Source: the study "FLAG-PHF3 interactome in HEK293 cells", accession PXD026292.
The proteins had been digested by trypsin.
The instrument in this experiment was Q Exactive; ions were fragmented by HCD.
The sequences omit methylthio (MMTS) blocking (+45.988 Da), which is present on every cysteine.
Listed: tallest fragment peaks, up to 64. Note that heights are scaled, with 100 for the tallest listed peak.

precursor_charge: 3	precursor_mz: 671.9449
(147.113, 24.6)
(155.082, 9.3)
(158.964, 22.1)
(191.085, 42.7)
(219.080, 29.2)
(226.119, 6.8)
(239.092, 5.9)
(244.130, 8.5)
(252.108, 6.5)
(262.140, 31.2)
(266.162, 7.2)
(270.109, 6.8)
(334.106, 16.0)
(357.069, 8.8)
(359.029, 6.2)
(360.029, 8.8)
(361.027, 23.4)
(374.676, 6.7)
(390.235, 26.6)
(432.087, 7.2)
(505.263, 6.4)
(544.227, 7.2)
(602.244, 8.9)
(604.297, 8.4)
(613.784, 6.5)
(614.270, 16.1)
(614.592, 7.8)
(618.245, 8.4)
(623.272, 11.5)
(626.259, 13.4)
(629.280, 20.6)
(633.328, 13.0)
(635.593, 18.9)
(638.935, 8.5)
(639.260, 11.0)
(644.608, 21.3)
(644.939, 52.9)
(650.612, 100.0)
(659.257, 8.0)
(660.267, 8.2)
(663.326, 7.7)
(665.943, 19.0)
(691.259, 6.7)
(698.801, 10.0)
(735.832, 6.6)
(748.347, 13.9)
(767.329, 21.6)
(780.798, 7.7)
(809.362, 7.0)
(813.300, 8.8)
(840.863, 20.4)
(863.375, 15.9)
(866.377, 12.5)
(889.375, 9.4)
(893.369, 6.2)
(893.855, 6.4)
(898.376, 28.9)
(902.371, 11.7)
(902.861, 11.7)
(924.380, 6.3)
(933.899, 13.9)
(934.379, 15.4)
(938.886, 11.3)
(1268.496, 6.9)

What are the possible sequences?
M[+15.9949]ADFHKEEM[+15.9949]DDQDKDK
Estimated confidence: very high

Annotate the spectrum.
* 650.612 = precursor-CH4SO+++
* 191.085 = a2+
* 262.140 = y2+
* 219.080 = b2+
* 898.376 = y14++
* 390.235 = y3+
* 147.113 = y1+
* 767.329 = y12++
* 840.863 = y13++
* 665.943 = precursor-H2O+++
* 334.106 = b3+
* 863.375 = y7+
* 933.899 = y15++
* 748.347 = y6+
* 866.377 = y14-CH4SO++
* 698.801 = y11++
* 889.375 = y14-H2O++
* 155.082 = b2-CH4SO+
* 244.130 = y2-H2O+
* 266.162 = internal HK
* 1268.496 = y10+
* 270.109 = b3-CH4SO+
* 374.676 = y6++
* 691.259 = b11++
* 505.263 = y4+

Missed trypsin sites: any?
2 (after K6 and K14).